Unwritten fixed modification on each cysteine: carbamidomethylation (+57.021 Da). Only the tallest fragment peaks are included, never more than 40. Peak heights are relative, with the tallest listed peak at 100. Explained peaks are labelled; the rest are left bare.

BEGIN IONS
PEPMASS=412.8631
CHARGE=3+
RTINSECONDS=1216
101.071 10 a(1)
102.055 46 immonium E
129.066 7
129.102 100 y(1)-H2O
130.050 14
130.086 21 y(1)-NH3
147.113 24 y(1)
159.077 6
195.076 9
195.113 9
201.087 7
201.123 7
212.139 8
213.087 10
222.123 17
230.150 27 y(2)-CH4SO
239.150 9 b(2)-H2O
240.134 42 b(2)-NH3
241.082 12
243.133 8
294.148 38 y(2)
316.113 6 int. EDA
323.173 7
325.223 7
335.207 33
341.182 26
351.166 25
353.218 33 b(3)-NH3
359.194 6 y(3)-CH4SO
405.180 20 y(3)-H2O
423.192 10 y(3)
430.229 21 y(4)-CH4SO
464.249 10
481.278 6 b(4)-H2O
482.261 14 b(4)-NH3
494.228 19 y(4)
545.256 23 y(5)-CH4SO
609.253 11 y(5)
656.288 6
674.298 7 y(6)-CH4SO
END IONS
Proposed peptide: QKLEEDAEM[Oxidation]K, confident, 99%
Calculated mass: 1235.5704 Da
Bond coverage: 5 of 9
From protein: Lupus La protein (SSB, P05455)
Measured neutral mass: 1235.567 Da
Order taken from the database: Q1-E5

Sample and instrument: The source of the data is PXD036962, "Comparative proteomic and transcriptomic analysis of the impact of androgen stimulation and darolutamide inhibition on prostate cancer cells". Source organism: Homo sapiens. Sample details: strain: VCaP; material: prostate cancer cell line. Enzyme: trypsin. MS/MS on Q Exactive Plus, fragmentation by HCD.